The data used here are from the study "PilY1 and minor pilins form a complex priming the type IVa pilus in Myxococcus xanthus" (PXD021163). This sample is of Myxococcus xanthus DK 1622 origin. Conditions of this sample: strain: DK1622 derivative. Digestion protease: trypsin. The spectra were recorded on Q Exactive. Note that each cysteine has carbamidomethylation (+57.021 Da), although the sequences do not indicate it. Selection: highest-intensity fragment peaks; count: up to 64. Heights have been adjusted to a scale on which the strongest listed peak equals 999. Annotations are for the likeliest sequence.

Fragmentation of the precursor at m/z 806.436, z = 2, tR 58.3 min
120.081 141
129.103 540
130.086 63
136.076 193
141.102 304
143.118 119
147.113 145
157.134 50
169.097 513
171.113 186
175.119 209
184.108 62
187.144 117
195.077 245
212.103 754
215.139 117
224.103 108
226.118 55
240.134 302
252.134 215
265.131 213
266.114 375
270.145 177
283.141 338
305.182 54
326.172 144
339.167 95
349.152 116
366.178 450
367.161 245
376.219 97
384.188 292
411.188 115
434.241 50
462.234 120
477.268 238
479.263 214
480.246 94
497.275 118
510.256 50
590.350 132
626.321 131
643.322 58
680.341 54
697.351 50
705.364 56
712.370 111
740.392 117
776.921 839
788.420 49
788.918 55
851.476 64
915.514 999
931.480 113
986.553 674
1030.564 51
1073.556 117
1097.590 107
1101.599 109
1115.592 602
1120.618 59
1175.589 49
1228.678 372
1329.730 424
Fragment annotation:
147.113,y1
305.182,y3
376.219,y4
477.268,y5
590.350,y6
915.514,y9
986.553,y10
1115.592,y11
1228.678,y12
1329.730,y13
212.103,b2
283.141,b3
384.188,b4
497.275,b5
626.321,b6
697.351,b7
129.103,y1-H2O
130.086,y1-NH3
1097.590,y11-H2O
195.077,b2-NH3
265.131,b3-H2O
266.114,b3-NH3
366.178,b4-H2O
367.161,b4-NH3
479.263,b5-H2O
480.246,b5-NH3
184.108,a2
141.102,internal-PA-CO
169.097,internal-PA
187.144,internal-TL-CO
215.139,internal-TL
252.134,internal-PAT-H2O
270.145,internal-PAT
326.172,internal-PEV
Leading candidate: NPATLEAPEVLTASAK
Estimated probability: 0.99
Other candidates: -
Modified residues: none | Elemental formula: C70H118N18O25 | Calculated mass: 1610.8516 Da | Intensity explained: 72% | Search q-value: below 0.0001 | Protein: PhoH-like protein (MXAN_4738, Q1D373)